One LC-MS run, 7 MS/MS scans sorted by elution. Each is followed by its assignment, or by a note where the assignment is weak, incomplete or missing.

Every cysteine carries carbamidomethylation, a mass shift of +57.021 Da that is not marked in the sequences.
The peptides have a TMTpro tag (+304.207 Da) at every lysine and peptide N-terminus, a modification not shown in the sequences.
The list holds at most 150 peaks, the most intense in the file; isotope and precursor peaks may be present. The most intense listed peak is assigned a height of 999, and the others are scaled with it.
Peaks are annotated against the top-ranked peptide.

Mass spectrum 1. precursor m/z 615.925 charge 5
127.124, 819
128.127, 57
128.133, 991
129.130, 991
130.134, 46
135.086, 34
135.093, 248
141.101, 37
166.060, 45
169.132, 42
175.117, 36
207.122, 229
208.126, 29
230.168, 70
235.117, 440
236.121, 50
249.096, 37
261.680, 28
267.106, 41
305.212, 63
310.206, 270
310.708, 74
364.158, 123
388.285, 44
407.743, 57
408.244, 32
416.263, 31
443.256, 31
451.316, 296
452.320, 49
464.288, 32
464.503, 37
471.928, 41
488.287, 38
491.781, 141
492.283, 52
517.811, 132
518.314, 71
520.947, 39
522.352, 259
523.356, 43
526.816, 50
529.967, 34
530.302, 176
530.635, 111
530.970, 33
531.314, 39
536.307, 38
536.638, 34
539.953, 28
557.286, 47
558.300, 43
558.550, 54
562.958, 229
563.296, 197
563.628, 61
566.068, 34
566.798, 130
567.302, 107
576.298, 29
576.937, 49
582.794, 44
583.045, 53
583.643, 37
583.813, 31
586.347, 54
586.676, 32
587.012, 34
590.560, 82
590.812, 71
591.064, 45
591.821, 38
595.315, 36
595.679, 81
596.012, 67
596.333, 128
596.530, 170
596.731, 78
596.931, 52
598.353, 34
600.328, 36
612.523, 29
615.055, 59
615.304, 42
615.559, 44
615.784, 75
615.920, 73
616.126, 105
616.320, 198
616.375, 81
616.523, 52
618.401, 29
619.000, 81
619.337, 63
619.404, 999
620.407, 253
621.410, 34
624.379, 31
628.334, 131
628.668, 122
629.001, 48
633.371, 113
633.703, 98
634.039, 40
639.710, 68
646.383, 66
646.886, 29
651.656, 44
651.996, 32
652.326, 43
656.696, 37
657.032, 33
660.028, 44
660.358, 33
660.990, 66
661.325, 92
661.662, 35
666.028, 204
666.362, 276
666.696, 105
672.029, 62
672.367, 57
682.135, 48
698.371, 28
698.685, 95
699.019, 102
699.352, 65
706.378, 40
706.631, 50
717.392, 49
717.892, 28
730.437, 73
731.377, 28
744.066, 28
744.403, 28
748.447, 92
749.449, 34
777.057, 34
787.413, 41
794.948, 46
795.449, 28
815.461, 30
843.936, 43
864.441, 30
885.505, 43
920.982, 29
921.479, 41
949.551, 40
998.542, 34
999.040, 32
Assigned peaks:
y1 +K: 451.316
y2 +A: 522.352
y2(2+): 261.680
y3 +P: 619.404
y3(2+): 310.206
y4 +E: 748.447
y5 +H: 885.505
y5(2+): 443.256
y6(2+) +P: 491.781
y9(2+) +PVL: 646.383
b8(3+): 520.947
b9(3+) +G: 539.953
b12(3+) +S(ph)PV: 660.990
b13(3+) +L: 698.685
y4-18: 730.437
b5-98(2+): 407.743
b10-98(2+): 843.936
b13-98(2+): 998.542
precursor-98(5+): 596.333
precursor-17(5+): 612.523
precursor(5+): 615.920
int. PHE: 364.158
tag ion: 305.212
tag reporter: 127.124
tag reporter: 128.127
tag reporter: 128.133
tag reporter: 129.130
tag reporter: 130.134
y3(2+)+i: 310.708
b5-98(2+)+i: 408.244
y1+i: 452.320
y6(2+)+i: 492.283
y2+i: 523.356
precursor-98(5+)+i: 596.530
precursor-98(5+)+2i: 596.731
precursor-98(5+)+3i: 596.931
precursor(5+)+i: 616.126
y3+i: 620.407
y3+2i: 621.410
y9(2+)+i: 646.886
b12(3+)+i: 661.325
b12(3+)+2i: 661.662
b13(3+)+i: 699.019
b13(3+)+2i: 699.352
y4+i: 749.449
b13-98(2+)+i: 999.040
Sequence: VRANS(ph)KSEGS(ph)PVLPHEPAK
Estimated confidence: 0.60
Could also be: VRANS(ph)KS(ph)EGSPVLPHEPAK, 0.20; VRANSKS(ph)EGS(ph)PVLPHEPAK, 0.20

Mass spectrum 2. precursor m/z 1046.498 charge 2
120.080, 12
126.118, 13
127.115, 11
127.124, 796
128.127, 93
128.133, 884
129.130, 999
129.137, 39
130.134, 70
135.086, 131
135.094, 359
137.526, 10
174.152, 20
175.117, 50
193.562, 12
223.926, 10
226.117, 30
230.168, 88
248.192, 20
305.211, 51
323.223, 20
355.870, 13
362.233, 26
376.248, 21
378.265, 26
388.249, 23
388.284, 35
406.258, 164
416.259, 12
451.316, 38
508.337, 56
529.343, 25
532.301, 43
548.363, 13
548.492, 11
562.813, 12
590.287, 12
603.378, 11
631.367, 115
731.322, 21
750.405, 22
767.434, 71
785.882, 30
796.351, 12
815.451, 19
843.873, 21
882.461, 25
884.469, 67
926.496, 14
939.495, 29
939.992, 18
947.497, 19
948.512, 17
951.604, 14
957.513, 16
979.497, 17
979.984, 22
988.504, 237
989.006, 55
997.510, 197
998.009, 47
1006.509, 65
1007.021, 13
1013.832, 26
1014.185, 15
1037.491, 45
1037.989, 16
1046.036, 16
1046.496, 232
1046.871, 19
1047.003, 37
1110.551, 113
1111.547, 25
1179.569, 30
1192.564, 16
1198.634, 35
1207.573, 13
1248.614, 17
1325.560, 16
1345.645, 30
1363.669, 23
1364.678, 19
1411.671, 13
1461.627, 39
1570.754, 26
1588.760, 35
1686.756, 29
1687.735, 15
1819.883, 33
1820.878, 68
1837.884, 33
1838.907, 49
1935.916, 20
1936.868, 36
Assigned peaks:
y1 +K: 451.316
y2 +G: 508.337
y4 +QM: 767.434
y5 +D: 882.461
y7 +PM: 1110.551
y10 +PSS(ph): 1461.627
y10(2+): 731.322
y12(2+) +PQ: 843.873
b1 +T: 406.258
b3 +PQ: 631.367
b5 +PS: 815.451
b9: 1325.560
y4-17: 750.405
y8-98: 1179.569
y8-98(2+): 590.287
y12-98: 1588.760
b6-98: 884.469
a1: 378.265
a3: 603.378
precursor-98(2+): 997.510
precursor-18(2+): 1037.491
precursor(2+): 1046.496
int. PQ: 226.117
tag ion: 305.211
tag reporter: 126.118
tag reporter: 127.124
tag reporter: 128.127
tag reporter: 128.133
tag reporter: 129.130
tag reporter: 129.137
tag reporter: 130.134
precursor-98(2+)+i: 998.009
precursor-18(2+)+i: 1037.989
precursor(2+)+i: 1047.003
y7+i: 1111.547
Sequence: TPQPSS(ph)PMDQMGK
Estimated confidence: 0.99

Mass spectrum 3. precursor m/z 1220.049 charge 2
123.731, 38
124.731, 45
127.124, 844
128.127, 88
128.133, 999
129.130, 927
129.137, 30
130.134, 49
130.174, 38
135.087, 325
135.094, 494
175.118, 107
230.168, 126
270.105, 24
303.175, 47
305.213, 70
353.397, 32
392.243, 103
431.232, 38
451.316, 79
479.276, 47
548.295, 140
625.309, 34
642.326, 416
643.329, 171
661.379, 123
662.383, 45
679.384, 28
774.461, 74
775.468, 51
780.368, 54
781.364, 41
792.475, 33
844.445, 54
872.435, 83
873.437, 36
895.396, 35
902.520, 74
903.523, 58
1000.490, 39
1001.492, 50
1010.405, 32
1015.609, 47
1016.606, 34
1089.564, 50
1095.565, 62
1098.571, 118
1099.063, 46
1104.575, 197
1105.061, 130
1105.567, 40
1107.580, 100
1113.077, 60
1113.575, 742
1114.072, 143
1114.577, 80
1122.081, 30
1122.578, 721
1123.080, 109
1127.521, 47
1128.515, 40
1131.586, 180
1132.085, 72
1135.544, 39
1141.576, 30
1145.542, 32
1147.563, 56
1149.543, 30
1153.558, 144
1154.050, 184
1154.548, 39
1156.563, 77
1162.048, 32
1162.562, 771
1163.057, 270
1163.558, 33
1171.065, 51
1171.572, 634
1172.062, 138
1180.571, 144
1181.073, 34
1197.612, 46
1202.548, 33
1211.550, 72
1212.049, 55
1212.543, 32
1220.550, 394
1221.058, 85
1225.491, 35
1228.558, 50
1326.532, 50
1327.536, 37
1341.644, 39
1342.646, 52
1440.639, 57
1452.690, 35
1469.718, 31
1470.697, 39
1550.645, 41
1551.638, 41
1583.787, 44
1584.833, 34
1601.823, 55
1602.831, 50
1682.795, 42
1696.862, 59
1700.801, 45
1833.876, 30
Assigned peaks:
y1 +R: 175.118
y2 +Q: 303.175
y3 +Q: 431.232
y5 +PN: 642.326
y8 +NSS(ph): 1010.405
y10 +SQ: 1225.491
y11 +T: 1326.532
b1 +S: 392.243
b2 +S: 479.276
b5 +S(ph)LI: 872.435
b6 +Q: 1000.490
b7 +L: 1113.575
y10-98: 1127.521
y11-98: 1228.558
y12-98: 1341.644
y13-17: 1550.645
b3-98: 548.295
b4-98: 661.379
b5-98: 774.461
b6-98: 902.520
b7-98: 1015.609
b7-18: 1095.565
a5: 844.445
precursor-98(2+): 1171.065
precursor-17(2+): 1211.550
tag ion: 305.213
tag reporter: 127.124
tag reporter: 128.127
tag reporter: 128.133
tag reporter: 129.130
tag reporter: 129.137
tag reporter: 130.134
y5+i: 643.329
b4-98+i: 662.383
b5-98+i: 775.468
b5+i: 873.437
b6-98+i: 903.523
b7-98+i: 1016.606
b7+i: 1114.577
y10-98+i: 1128.515
precursor-17(2+)+i: 1212.049
precursor-17(2+)+2i: 1212.543
y11+i: 1327.536
y12-98+i: 1342.646
y13-17+i: 1551.638
Sequence: SSS(ph)LIQLTSQNSS(ph)PNQQR
Estimated confidence: 0.85
Could also be: SSS(ph)LIQLTSQNS(ph)SPNQQR, 0.05

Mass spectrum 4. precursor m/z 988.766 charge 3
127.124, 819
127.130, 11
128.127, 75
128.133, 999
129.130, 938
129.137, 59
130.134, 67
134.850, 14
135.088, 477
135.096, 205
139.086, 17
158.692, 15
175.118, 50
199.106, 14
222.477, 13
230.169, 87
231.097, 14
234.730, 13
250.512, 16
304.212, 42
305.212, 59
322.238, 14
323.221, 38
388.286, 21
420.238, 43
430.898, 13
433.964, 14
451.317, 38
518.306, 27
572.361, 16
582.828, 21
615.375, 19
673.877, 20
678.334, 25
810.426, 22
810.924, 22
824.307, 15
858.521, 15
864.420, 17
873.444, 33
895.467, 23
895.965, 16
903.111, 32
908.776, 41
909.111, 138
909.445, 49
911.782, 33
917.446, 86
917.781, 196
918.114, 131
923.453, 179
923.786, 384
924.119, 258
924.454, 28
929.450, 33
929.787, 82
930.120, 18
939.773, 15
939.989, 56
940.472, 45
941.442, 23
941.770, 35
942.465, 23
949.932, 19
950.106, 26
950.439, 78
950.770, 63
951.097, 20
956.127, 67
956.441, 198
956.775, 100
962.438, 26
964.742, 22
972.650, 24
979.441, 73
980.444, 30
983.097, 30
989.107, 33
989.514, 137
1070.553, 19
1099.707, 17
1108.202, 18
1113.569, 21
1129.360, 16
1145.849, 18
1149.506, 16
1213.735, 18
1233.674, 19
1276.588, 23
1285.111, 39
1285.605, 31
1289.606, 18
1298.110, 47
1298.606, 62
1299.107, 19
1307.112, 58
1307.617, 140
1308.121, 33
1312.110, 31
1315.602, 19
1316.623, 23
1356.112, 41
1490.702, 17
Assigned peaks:
y1 +R: 175.118
y2(2+) +K: 304.212
y6(2+): 518.306
y7(2+) +E: 582.828
b1 +D: 420.238
b4 +SGN: 678.334
b6 +WD: 979.441
y8-98: 1233.674
y9-98(2+): 673.877
y12-98(2+): 810.426
b8-98: 1149.506
precursor-17(3+): 983.097
tag ion: 305.212
tag reporter: 127.124
tag reporter: 127.130
tag reporter: 128.127
tag reporter: 128.133
tag reporter: 129.130
tag reporter: 129.137
tag reporter: 130.134
y12-98(2+)+i: 810.924
b6+i: 980.444
Sequence: DSGNWDTS(ph)GSELS(ph)EGELEKR
Estimated confidence: 0.55
Could also be: DSGNWDT(ph)SGSELS(ph)EGELEKR, 0.25; DSGNWDTSGS(ph)ELS(ph)EGELEKR, 0.05

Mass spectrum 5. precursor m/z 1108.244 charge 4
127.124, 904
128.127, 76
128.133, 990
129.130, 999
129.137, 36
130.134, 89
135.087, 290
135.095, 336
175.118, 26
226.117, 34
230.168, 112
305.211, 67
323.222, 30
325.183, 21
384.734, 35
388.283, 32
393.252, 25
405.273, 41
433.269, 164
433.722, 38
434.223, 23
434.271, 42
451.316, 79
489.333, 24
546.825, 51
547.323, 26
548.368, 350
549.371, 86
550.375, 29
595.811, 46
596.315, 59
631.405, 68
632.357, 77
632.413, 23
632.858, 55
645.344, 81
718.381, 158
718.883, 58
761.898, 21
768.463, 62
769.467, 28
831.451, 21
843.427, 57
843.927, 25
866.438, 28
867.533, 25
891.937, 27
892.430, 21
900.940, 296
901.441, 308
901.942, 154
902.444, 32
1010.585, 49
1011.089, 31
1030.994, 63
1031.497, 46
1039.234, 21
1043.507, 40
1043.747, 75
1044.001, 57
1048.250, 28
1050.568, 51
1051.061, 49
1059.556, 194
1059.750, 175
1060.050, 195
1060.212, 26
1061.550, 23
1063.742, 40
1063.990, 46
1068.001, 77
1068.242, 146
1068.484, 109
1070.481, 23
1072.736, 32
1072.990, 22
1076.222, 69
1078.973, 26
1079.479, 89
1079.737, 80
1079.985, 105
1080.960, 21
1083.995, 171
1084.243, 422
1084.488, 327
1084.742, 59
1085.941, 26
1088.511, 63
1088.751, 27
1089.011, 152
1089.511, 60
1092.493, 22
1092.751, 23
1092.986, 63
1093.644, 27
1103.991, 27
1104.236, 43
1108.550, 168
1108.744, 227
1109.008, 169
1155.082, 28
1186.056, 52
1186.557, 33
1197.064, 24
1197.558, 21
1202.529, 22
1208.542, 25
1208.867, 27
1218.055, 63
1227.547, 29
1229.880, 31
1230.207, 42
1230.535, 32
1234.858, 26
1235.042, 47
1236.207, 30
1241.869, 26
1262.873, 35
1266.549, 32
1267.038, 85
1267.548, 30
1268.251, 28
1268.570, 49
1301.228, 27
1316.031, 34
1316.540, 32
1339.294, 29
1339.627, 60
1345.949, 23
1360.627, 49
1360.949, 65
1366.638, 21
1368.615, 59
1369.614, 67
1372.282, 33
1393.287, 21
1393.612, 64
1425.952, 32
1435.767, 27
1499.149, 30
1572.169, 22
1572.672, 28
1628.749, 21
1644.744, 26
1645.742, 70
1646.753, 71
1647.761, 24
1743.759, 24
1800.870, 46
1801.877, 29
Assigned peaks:
y1 +K: 451.316
y2 +P: 548.368
y4 +HT(ph): 866.438
y4(2+): 433.722
y7(2+) +PQV: 595.811
b1 +Q: 433.269
b3 +PD: 645.344
b6(2+) +AKD: 632.357
b8 +GD: 1435.767
b8(2+): 718.381
b9(2+) +S: 761.898
b10(2+) +Y: 843.427
b11 +D: 1800.870
b11(2+): 900.940
b13(2+) +PY: 1030.994
b14(2+) +D: 1088.511
y3-98: 631.405
y4-98: 768.463
y4-98(2+): 384.734
y5-98: 867.533
y7-98(2+): 546.825
y15-98(2+): 1078.973
y18-98(2+): 1266.549
b11-18(2+): 891.937
a1: 405.273
int. PQV: 325.183
int. PDAKD: 831.451
tag ion: 305.211
tag reporter: 127.124
tag reporter: 128.127
tag reporter: 128.133
tag reporter: 129.130
tag reporter: 129.137
tag reporter: 130.134
y4(2+)+i: 434.223
b1+i: 434.271
y7-98(2+)+i: 547.323
y2+i: 549.371
y2+2i: 550.375
y7(2+)+i: 596.315
y3-98+i: 632.413
b6(2+)+i: 632.858
b8(2+)+i: 718.883
y4-98+i: 769.467
b10(2+)+i: 843.927
b11-18(2+)+i: 892.430
b11(2+)+i: 901.441
b11(2+)+2i: 901.942
b11(2+)+3i: 902.444
b13(2+)+i: 1031.497
b14(2+)+i: 1089.011
b14(2+)+2i: 1089.511
b11+i: 1801.877
Sequence: QPDAKDGDSYDPYDFS(ph)DTEEEM(ox)PQVHT(ph)PK
Estimated confidence: 0.60
Could also be: QPDAKDGDSYDPYDFSDT(ph)EEEM(ox)PQVHT(ph)PK, 0.35

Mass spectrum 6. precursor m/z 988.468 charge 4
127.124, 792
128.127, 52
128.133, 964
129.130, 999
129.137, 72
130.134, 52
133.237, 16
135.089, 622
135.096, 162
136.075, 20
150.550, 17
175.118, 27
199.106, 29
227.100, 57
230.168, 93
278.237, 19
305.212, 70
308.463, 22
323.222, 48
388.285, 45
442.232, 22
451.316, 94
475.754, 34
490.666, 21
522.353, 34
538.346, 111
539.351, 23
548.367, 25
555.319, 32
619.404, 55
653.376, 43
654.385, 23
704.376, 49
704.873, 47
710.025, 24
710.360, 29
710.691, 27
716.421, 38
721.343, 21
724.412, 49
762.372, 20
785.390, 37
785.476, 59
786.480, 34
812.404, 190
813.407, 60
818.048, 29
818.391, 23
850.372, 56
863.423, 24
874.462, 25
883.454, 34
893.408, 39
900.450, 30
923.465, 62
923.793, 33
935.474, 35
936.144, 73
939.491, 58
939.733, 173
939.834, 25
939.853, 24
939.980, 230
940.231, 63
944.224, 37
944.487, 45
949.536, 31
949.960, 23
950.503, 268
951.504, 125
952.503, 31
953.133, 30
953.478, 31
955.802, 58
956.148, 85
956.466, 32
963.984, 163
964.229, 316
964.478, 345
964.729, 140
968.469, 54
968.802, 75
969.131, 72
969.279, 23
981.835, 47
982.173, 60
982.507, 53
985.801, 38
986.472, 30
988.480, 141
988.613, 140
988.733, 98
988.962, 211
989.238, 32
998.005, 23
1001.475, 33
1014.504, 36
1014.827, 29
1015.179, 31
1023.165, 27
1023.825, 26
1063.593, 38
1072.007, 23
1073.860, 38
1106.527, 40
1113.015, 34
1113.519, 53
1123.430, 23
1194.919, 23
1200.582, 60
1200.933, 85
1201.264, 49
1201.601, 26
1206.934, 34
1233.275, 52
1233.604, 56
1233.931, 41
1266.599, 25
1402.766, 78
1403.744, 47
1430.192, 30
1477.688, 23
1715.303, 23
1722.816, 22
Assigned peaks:
y1 +K: 451.316
y2 +S: 538.346
y3 +D: 653.376
y4 +A: 724.412
y6 +PE: 950.503
y6(2+): 475.754
y7 +L: 1063.593
y10 +PEL: 1402.766
b5: 812.404
b10(2+): 704.376
b19(3+): 850.372
b17-98(2+): 1113.015
precursor-98(4+): 963.984
imm. Y: 136.075
tag ion: 305.212
tag reporter: 127.124
tag reporter: 128.127
tag reporter: 128.133
tag reporter: 129.130
tag reporter: 129.137
tag reporter: 130.134
y2+i: 539.351
y3+i: 654.385
b10(2+)+i: 704.873
b5+i: 813.407
y6+i: 951.504
y6+2i: 952.503
precursor-98(4+)+i: 964.229
precursor-98(4+)+2i: 964.478
precursor-98(4+)+3i: 964.729
b17-98(2+)+i: 1113.519
Sequence: YGATDLRTPQPCS(ph)RPAS(ph)PEPELLPEADSK
Estimated confidence: 0.75
Could also be: YGATDLRT(ph)PQPCSRPAS(ph)PEPELLPEADSK, 0.05

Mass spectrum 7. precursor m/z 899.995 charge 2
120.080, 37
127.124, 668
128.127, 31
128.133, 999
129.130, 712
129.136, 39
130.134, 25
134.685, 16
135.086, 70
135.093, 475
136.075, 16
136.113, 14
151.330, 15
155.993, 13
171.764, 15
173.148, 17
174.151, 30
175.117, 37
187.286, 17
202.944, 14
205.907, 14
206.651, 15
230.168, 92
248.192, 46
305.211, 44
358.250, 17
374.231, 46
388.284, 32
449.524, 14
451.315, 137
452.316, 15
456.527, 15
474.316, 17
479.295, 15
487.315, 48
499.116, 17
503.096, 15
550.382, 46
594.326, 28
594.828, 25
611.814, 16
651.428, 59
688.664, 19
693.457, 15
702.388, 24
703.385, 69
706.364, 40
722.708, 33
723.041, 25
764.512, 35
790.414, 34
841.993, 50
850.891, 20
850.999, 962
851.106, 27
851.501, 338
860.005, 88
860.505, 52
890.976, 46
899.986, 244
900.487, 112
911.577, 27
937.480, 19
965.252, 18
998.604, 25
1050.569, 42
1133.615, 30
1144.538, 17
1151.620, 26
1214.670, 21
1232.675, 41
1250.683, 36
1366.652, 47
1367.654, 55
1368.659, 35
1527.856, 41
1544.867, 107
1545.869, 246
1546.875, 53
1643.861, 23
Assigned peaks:
y1 +K: 451.315
y2 +V: 550.382
y3 +T: 651.428
y4 +L: 764.512
y5 +F: 911.577
y6 +S: 998.604
b2-98: 487.315
b4-98: 703.385
b5-98: 790.414
b6-98: 937.480
b7-98: 1050.569
b8-98: 1151.620
b9-98: 1250.683
precursor-98(2+): 850.999
precursor-18(2+): 890.976
precursor(2+): 899.986
imm. F: 120.080
tag ion: 305.211
tag reporter: 127.124
tag reporter: 128.127
tag reporter: 128.133
tag reporter: 129.130
tag reporter: 129.136
tag reporter: 130.134
y1+i: 452.316
precursor-98(2+)+i: 851.501
precursor(2+)+i: 900.487
Sequence: S(ph)ISESFLTVK
Estimated confidence: 0.99

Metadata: Species listed for the study: Homo sapiens and Bos taurus. Sample details: strain: Expi293; material: cell line tryptic peptides; treatment: pooled quench conditions; extract: phosphopeptide enriched (Zr IMAC); pooled channels: Tris, hydroxylamine, methylamine quench. Enzyme: trypsin. The spectra come from Orbitrap Ascend, and fragmentation was by HCD.